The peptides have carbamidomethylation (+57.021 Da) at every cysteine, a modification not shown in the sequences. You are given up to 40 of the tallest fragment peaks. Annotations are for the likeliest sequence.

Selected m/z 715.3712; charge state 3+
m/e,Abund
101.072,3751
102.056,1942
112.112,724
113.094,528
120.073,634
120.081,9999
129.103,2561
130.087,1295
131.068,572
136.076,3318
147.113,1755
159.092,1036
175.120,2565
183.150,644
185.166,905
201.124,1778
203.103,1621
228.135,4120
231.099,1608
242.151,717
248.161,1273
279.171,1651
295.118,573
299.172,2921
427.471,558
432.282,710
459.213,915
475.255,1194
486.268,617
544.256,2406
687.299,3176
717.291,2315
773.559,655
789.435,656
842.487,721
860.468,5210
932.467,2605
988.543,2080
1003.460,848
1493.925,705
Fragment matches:
mz,ion
147.113,y1 +K
248.161,y2 +T
432.282,y4 +AL
789.435,y7 +EVE
860.468,y8 +A
988.543,y9 +Q
231.099,b2 +TE
459.213,b4 +LD
717.291,b6 +EE
129.103,y1-H2O
130.087,y1-NH3
203.103,a2
101.072,immonium Q
102.056,immonium E
Candidates:
* TELDEEVQVLQAEVEALTK, very strong
Modified residues: none
Formula: C92H154N22O36
Monoisotopic mass: 2143.0896 Da
Explained intensity: 37%
Bond coverage: 9 of 18
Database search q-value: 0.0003
Neutral mass: 2143.092 Da

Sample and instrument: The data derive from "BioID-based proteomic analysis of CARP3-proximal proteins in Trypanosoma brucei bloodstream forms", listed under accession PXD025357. The sample under study is from Trypanosoma brucei. Sample conditions: material: cells; time: bloodstream form. The protease used was trypsin. MS instrument: Q Exactive. Multiply charged fragments may be listed at their singly charged m/z, since the data were charge-deconvoluted.